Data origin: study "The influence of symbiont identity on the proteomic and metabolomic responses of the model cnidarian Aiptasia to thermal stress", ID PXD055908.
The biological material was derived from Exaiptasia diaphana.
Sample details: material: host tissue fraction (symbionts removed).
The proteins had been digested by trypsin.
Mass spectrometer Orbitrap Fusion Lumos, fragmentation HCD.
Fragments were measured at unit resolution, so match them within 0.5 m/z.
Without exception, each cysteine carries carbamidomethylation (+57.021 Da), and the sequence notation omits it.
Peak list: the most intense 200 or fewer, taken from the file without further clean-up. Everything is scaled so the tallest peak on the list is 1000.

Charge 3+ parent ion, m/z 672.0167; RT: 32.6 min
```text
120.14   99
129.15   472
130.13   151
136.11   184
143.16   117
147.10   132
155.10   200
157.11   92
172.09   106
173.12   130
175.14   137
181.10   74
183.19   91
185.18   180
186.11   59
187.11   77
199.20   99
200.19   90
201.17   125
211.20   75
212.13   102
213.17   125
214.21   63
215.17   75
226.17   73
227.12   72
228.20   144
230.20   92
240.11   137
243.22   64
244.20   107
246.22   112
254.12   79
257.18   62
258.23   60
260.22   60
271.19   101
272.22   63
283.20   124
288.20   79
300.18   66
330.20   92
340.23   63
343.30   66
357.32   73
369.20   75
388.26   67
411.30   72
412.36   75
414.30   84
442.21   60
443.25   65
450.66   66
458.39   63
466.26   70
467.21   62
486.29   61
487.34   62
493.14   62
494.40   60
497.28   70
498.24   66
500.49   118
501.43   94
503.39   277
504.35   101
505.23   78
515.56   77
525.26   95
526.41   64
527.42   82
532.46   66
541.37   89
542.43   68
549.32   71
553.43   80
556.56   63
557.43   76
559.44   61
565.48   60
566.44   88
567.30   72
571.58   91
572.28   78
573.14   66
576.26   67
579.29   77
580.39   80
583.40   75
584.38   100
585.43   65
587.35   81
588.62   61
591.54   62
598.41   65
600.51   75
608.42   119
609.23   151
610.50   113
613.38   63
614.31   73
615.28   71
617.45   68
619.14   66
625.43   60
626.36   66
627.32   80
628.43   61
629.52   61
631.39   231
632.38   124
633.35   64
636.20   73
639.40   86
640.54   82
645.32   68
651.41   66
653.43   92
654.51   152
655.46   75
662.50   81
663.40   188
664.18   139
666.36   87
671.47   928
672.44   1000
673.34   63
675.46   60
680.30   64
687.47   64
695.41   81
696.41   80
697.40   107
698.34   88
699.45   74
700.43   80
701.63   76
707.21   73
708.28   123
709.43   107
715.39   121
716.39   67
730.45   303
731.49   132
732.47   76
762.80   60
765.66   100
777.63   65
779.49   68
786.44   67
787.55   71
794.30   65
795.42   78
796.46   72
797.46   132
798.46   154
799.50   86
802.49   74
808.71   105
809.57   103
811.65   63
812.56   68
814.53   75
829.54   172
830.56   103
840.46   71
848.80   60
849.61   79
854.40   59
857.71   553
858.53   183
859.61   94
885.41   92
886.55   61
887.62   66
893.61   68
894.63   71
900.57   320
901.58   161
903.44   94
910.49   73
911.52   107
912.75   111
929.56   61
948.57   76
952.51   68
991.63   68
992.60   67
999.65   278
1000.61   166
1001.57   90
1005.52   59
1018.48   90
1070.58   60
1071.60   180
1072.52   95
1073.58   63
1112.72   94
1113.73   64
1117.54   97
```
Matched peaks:
mz,ion
175.14,y1 +R
246.22,y2 +A
503.39,y4 +PC
631.39,y5 +K
730.45,y6 +V
829.54,y7 +V
900.57,y8 +A
999.65,y9 +V
500.49,y9^2+
1112.72,y10 +I
765.66,y14^2+
857.71,y16^2+ +PS
173.12,b2 +AT
155.10,b2-18
283.20,b3-18
504.35,y4 M+1
632.38,y5 M+1
731.49,y6 M+1
830.56,y7 M+1
901.58,y8 M+1
1000.61,y9 M+1
1113.73,y10 M+1
Candidate sequences:
* ATQPSDNSTIVAVVKPCAR (prob. 99%)
Modifications: only the fixed ones; Elemental formula: C84H144N26O29S; Precursor mass error: -1.5 ppm; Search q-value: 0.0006; Neutral mass: 2013.028 Da; Stretches of unproven order: A1-T2, P4-S5, D6-T9, P16-C17